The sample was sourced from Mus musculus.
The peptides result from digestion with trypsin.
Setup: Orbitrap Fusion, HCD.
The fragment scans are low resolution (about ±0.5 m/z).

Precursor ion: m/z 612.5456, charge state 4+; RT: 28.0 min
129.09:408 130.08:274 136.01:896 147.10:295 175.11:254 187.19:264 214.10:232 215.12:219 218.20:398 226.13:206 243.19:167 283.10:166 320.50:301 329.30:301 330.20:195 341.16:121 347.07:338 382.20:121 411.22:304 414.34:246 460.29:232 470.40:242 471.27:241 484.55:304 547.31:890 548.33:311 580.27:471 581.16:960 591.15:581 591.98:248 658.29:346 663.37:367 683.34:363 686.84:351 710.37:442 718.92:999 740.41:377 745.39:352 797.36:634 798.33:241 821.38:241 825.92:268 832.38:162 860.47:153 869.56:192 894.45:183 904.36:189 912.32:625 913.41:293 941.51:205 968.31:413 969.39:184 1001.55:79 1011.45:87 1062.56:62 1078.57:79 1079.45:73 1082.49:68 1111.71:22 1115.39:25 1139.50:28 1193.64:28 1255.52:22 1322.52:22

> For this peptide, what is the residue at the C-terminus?
Lysine, symbol K.

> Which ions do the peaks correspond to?
y1-H2O (129.09); imm Y (136.01); y1 (147.10); b2 (214.10); y2 (218.20); a3 (283.10); y3 (347.07); a4 (382.20); b7++ (411.22); y4 (460.29); b8++ (484.55); y5 (547.31); y5 isotope (548.33); b15+++ (580.27); b6 (658.29); b17+++ (663.37); y6 (710.37); b12++ (718.92); y13++ (740.41); y19+++ (745.39); y7 (797.36); y7 isotope (798.33); b7 (821.38); b14++ (825.92); b15-H2O++ (860.47); b15++ (869.56); y8-H2O (894.45); y8 (912.32); y8 isotope (913.41); b8 (968.31); b8 isotope (969.39); y9 (1011.45); b19++ (1115.39); y10 (1139.50); b10 (1193.64)

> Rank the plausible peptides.
1) GRPVTM(ox)YM(ox)PKDQVDSYSLEAK 99%

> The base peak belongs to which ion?
The peak at m/z 718.92 comes from b12++, that is, the first 12 residues (GRPVTMYMPKDQ), charge 2+.